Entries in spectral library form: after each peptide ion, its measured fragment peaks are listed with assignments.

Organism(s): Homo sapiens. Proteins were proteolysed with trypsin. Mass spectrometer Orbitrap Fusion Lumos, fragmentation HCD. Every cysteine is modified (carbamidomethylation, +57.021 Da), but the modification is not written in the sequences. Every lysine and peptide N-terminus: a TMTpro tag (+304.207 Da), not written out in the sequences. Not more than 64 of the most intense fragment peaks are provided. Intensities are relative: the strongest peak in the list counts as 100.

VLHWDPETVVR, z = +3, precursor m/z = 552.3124
110.071 47 imm. H
159.092 73 imm. W
170.060 3
175.119 13 y1
178.406 43
178.413 8
187.086 3
227.102 4 int(PE)
230.170 3
251.150 3 int(LH)
255.149 2
257.161 2 y2-NH3
272.176 5
285.087 4
305.214 5 intact tag
310.140 2 int(PET-H2O)
313.720 3
315.680 6
327.717 18 b3++
328.150 4 int(PET)
344.191 4
344.693 5
350.703 7 y6++
376.288 6 a1
377.683 2
404.283 29 b1
427.219 4 int(PETV)
433.273 5
439.173 5 int(HWD)
451.320 26
474.303 9 y4
478.270 24 b5++
489.372 3 a2
495.770 3
496.272 6
517.367 70 b2
550.388 20
593.342 2
603.345 5 y5
626.430 7 a3
633.337 2
648.363 3
649.367 3
654.425 19 b3
663.472 5
664.475 6
682.387 3 y6-H2O
683.376 3 y6-NH3
700.398 100 y6
705.385 19
751.432 4
776.458 6
804.453 23
805.455 28
815.424 17 y7
850.554 2
955.527 2 b5
965.529 4
990.533 3
991.534 4
992.537 4
1001.502 14 y8
1138.560 3 y9
1139.566 3 y9 isotope
Match probability: 0.99

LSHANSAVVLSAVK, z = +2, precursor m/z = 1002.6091
111.400 2
178.409 100
187.107 16
230.170 6
233.180 2
305.213 3 intact tag
353.182 2
371.192 4
390.304 4 a1
418.299 11 b1
451.320 21 y1
493.272 3 b7++
505.330 7 b2
539.283 3
542.807 5 b8++
550.388 7 y2
592.342 3 b9++
614.394 3 a3
621.425 6 y3
642.389 8 b3
644.411 3
708.458 10 y4
713.426 8 b4
730.443 2
731.446 3
821.543 10 y5
827.469 7 b5
898.531 2
899.535 4
914.500 4 b6
920.608 8 y6
985.536 6 b7
993.604 5 p-H2O++
994.095 7 p-NH3++
1019.678 5 y7
1056.608 2 a8
1067.623 3
1068.627 6
1084.606 16 b8
1090.718 4 y8
1172.538 3
1183.673 12 b9
1266.725 3
1291.795 4 y10
1296.759 8 b10
1362.824 4 y11
1365.775 2 b11-H2O
1383.783 3 b11
1436.814 5 b12-H2O
1454.826 5 b12
1499.885 4 y12
1553.893 6 b13
1586.918 6 y13
1775.058 2
1822.162 5
1827.042 2
1831.066 3
1843.073 7
1844.073 11
1847.084 8
1849.088 12
1886.212 6
1886.418 3
1887.498 2
Match probability: 0.99

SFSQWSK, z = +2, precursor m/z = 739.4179
110.071 7
175.119 4
178.406 100
178.413 31
226.118 12
230.170 29
232.177 5
233.180 10
305.214 22 intact tag
388.252 4
388.288 6
392.247 24 b1
418.299 6
451.320 37 y1
452.250 4
497.305 5
511.320 4 a2
538.352 33 y2
539.315 13 b2
559.814 4
576.368 9
615.387 5
619.410 14
626.347 18 b3
639.342 6
640.345 22
707.409 54 y3-NH3
711.420 22
724.431 26 y3
726.409 7 a4
730.413 9 p-H2O++
736.395 6 b4-H2O
754.406 37 b4
773.483 4
835.465 4 y4-NH3
852.490 8 y4
896.493 4
912.489 13 a5
934.462 6
939.523 19 y5
940.485 23 b5
1027.516 19 b6
1045.530 5
1060.554 7
1086.589 14 y6
1173.622 15
1245.658 5
1248.668 17
1251.681 5
1252.676 14
1255.683 9
1256.685 9
1257.688 11
1258.691 15
1299.676 9
1302.689 6
1304.692 6
1305.693 9
1315.701 23
1316.695 63
1317.693 81
1320.704 48
1321.706 60
1322.711 90
Match probability: 0.99